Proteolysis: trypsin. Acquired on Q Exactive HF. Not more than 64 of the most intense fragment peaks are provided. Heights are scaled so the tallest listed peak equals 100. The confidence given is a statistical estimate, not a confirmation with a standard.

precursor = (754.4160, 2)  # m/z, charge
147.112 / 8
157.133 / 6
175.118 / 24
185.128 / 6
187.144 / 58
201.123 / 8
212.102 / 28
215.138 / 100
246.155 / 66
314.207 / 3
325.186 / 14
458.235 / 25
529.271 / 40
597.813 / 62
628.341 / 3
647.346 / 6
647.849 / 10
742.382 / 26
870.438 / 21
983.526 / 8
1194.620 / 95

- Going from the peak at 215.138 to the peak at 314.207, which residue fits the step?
  The step is 99.069; valine (V) has residue mass 99.068 and matches it.

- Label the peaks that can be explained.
  175.118 [y1+ +R], 246.155 [y2+ +A], 458.235 [y4+ +PD], 529.271 [y5+ +A], 628.341 [y6+ +V], 742.382 [y7+ +N], 870.438 [y8+ +Q], 983.526 [y9+ +L], 1194.620 [y11+ +PN], 597.813 [y11++], 647.346 [y12++ +V], 215.138 [b2+ +TI], 314.207 [b3+ +V], 187.144 [a2+], 212.102 [int PN], 325.186 [int PNL], 647.849 [y12++ iso1]

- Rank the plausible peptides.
  TIVPNLQNVAPDAR
Reliability: secure, 99%

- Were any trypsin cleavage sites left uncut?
  None.

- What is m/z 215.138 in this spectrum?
  That's b2+ at m/z 215.138, in other words the first 2 residues (TI), charge 1+.

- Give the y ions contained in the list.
  y1, y2, y4, y5, y6, y7, y8, y9, y11 and y12.